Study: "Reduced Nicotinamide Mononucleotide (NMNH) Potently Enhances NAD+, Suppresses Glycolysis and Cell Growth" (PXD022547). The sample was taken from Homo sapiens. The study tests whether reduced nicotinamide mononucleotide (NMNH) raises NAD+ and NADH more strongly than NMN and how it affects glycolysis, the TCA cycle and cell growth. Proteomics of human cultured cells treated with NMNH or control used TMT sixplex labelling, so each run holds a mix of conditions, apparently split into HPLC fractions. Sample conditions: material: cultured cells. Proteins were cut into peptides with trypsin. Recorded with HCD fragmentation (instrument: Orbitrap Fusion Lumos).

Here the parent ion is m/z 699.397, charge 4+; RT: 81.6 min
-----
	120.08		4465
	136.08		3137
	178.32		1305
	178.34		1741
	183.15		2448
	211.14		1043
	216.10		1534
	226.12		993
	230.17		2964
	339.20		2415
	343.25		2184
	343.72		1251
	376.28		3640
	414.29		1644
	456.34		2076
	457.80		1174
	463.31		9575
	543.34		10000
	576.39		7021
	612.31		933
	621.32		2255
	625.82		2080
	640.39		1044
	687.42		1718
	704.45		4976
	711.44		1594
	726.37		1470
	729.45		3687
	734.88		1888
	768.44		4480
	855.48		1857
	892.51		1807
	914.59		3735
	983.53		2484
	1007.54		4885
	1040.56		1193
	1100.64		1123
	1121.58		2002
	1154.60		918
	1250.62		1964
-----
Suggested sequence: [TMT6plex]-LAEPQSQGNSQVLLDAPIQLSK[TMT6plex]
Estimated confidence: firm
PTMs: a TMT 6/10/11-plex tag on the N-terminus and a TMT 6/10/11-plex tag on K22 | Chemical formula: C117[13C]8H210N30[15N]2O39 | Theoretical neutral mass: 2793.5642 Da | Bonds covered: 15 of 21 | Protein match: ATP-binding cassette sub-family F member 3 (ABCF3, Q9NUQ8) | Protein positions: 74-95 | Neutral mass: 2793.559 Da
Marked peaks: 543.34 = b3, 463.31 = y2, 576.39 = y3, 704.45 = y4, 768.44 = b5, 914.59 = y6, 376.28 = y1, 230.17 = intact tag, 983.53 = b7, 183.15 = internal PI-28, 339.20 = internal PIQ, 343.25 = b1, 855.48 = b6, 687.42 = y4-17, 414.29 = b2, 216.10 = internal QS, 343.72 = y4-18^2, 1040.56 = b8, 457.80 = y6^2, 1100.64 = y8, 640.39 = b4, 211.14 = internal PI, 226.12 = internal PQ, 1154.60 = b9